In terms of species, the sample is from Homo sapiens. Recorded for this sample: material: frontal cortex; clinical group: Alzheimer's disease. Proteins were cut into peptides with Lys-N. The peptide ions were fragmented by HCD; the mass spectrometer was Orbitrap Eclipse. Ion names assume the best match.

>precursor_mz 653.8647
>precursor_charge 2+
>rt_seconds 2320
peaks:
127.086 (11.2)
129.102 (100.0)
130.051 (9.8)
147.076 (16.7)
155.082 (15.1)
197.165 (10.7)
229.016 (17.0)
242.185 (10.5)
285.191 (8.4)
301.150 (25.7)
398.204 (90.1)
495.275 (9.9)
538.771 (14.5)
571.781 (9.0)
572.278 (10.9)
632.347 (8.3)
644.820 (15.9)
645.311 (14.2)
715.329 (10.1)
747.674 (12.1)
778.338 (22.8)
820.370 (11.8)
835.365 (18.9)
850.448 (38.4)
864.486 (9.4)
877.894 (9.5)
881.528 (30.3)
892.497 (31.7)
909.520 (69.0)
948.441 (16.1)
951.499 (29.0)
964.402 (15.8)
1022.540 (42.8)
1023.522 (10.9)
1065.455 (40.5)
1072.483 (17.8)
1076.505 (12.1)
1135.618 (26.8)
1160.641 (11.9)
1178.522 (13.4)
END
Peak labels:
* 127.086 = internal PG-CO
* 130.051 = y1-NH3+
* 147.076 = y1+
* 155.082 = internal PG
* 285.191 = b2+
* 301.150 = y3+
* 398.204 = y4+
* 495.275 = b10-NH3++
* 850.448 = y9+
* 881.528 = a9+
* 892.497 = b9-NH3+
* 909.520 = b9+
* 951.499 = y10+
* 1022.540 = y11+
* 1135.618 = y12+
* 1160.641 = b12+
Call: (carb)-KIATPRGAAPPGQ
How sure: 70%
Alternatives: K(carb)IATPRGAAPPGQ 15%; anything else 15%
Species: Homo sapiens